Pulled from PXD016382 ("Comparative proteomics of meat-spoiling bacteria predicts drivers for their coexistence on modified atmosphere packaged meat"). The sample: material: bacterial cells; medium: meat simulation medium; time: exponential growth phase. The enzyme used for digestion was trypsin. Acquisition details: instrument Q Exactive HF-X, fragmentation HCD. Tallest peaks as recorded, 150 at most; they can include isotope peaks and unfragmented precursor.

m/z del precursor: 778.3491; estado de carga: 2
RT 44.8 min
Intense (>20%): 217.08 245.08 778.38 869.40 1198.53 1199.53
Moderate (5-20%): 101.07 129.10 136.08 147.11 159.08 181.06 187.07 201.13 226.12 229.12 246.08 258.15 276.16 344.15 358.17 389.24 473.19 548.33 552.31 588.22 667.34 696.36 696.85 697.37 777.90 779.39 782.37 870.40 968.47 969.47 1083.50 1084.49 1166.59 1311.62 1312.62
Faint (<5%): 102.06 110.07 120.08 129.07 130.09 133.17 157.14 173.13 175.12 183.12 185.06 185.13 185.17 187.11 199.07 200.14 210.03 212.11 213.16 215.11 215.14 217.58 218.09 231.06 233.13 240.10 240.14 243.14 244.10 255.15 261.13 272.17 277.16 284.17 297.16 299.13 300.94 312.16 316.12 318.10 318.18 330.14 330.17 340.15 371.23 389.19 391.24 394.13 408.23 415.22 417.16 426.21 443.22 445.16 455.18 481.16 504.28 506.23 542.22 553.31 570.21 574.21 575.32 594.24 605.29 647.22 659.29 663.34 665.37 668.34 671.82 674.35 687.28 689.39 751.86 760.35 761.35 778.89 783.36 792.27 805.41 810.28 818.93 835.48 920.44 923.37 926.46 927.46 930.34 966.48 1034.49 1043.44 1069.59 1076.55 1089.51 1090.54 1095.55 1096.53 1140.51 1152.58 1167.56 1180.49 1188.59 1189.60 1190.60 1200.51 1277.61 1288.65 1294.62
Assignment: DEIDDVSDDYIEK
Estimated probability: 0.99
Matched intensity: 58% | Bond coverage: 10 of 12 | Precursor neutral mass: 1554.684 Da | Residues the ladder does not order: D1-E2, S7-D8
Peak annotations: 102.06 imm. E; 129.10 y1-H2O; 130.09 y1-NH3; 136.08 imm. Y; 147.11 y1; 187.11 internal-VS; 201.13 internal-ID-CO; 215.11 internal-DV; 215.14 internal-EI-CO; 217.08 a2; 218.09 a2 13C; 229.12 internal-ID; 231.06 internal-DD; 243.14 internal-EI; 245.08 b2; 246.08 b2 13C; 258.15 y2-H2O; 276.16 y2; 277.16 internal-YI; 318.10 internal-SDD; 330.17 a3; 340.15 b3-H2O; 344.15 internal-IDD; 358.17 b3; 371.23 y3-H2O; 389.24 y3; 394.13 internal-DDY; 417.16 internal-DDVS; 443.22 internal-IDDV; 455.18 b4-H2O; 473.19 b4; 481.16 internal-SDDY; 552.31 y4; 553.31 y4 13C; 570.21 b5-H2O; 588.22 b5; 667.34 y5; 869.40 y7; 870.40 y7 13C; 968.47 y8; 969.47 y8 13C; 1083.50 y9; 1084.49 y9 13C; 1198.53 y10; 1199.53 y10 13C; 1311.62 y11; 1312.62 y11 13C
Another precursor seems to contribute: YPQAEDYIASVGNK, 2+, precursor 777.88. Ions: 261.13 b2; 318.18 y3; 389.19 b3; 504.28 y5; 575.32 y6; 1095.55 y10; 1294.62 b12